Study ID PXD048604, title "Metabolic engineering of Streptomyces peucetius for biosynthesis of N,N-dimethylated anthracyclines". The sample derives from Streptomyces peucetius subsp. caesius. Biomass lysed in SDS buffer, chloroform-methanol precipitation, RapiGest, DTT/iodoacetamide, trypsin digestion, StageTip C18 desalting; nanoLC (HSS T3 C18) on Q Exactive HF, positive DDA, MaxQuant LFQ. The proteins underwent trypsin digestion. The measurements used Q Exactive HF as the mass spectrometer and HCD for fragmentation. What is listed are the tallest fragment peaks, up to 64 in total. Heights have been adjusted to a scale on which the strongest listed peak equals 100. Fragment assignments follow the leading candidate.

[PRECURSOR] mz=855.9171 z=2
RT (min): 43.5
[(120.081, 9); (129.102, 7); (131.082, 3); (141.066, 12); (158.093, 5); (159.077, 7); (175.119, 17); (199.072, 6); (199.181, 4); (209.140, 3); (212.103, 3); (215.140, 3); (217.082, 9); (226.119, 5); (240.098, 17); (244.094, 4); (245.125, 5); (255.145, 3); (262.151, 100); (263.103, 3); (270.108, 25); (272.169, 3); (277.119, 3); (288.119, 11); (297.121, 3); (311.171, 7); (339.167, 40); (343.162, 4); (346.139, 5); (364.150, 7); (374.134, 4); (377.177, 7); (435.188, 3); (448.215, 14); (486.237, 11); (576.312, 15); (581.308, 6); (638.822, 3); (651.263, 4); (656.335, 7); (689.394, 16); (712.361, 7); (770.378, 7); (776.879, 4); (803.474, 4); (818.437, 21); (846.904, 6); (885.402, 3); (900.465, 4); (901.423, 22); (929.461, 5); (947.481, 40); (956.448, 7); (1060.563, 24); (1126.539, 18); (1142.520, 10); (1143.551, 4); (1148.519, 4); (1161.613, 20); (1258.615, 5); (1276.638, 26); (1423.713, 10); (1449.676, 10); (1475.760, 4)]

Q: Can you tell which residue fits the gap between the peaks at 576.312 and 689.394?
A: They sit 113.082 apart, and that matches leucine or isoleucine (L/I) (residue mass 113.084).

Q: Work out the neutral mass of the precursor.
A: Taking the proton mass 1.00728 off the m/z and then multiplying by 2 gives 1709.820 Da.

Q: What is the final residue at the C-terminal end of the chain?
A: The residue is arginine (R).

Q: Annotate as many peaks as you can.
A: 175.119 -> y1 | 262.151 -> y2 | 377.177 -> y3 | 448.215 -> y4 | 576.312 -> y5 | 689.394 -> y6 | 818.437 -> y7 | 947.481 -> y8 | 1060.563 -> y9 | 1161.613 -> y10 | 581.308 -> y10 2+ | 1276.638 -> y11 | 638.822 -> y11 2+ | 1423.713 -> y12 | 712.361 -> y12 2+ | 776.879 -> y13 2+ | 159.077 -> b2 | 288.119 -> b3 | 435.188 -> b4 | 651.263 -> b6 | 1449.676 -> b13 | 158.093 -> y1-NH3 | 245.125 -> y2-NH3 | 929.461 -> y8-H2O | 141.066 -> b2-H2O | 270.108 -> b3-H2O | 131.082 -> a2 | 846.904 -> p-H2O 2+ | 199.072 -> internal-SE-H2O | 215.140 -> internal-TL | 217.082 -> internal-SE | 263.103 -> internal-FD | 277.119 -> internal-EF | 346.139 -> internal-SEF-H2O | 364.150 -> internal-SEF | 120.081 -> imm. F

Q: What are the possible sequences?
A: ASEFDTLEELKADSR
Est. probability: 99%
Next best: none close

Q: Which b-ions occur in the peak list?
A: b2, b3, b4, b6 and b13.

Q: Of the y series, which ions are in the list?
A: y1, y2, y3, y4, y5, y6, y7, y8, y9, y10, y11, y12 and y13.

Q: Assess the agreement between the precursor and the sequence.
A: By calculation the m/z is 855.9127, which means an error of +5.2 ppm.

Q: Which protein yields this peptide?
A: Trigger factor (tig, A0ABY6I559), residues 253 to 267.